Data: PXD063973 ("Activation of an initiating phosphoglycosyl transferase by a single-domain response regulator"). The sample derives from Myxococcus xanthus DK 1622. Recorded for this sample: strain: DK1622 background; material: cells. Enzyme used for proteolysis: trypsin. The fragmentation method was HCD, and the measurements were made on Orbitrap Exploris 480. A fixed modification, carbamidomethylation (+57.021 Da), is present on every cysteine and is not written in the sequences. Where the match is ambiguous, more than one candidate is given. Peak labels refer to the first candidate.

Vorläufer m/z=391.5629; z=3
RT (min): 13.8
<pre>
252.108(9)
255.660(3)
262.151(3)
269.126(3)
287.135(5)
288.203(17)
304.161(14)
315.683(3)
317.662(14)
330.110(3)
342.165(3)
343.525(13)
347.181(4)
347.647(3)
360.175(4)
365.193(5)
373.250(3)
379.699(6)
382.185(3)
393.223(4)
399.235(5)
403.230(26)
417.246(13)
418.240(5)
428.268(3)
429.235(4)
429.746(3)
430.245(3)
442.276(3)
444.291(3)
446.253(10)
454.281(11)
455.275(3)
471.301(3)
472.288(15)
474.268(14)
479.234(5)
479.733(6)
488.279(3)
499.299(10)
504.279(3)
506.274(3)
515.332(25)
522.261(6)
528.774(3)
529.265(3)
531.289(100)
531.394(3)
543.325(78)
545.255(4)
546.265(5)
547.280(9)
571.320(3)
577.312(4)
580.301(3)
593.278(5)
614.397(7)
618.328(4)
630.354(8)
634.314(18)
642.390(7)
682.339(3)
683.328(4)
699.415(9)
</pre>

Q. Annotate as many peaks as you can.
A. 287.135 [y2-NH3+], 304.161 [y2+], 315.683 [y6++], 403.230 [y3+], 444.291 [a4+], 454.281 [b4-H2O+], 472.288 [b4+], 474.268 [y4+], 515.332 [a5+], 531.289 [y5+], 543.325 [b5+], 614.397 [a6+], 630.354 [y6+], 642.390 [b6+], 699.415 [b7+]

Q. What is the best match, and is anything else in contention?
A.
- RLTTAVGAVER	99%

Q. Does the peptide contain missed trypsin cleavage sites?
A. 1 left uncut: after R1.

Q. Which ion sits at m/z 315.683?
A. The signal at m/z 315.683 is annotated y6++: the last 6 residues (VGAVER), charge 2+.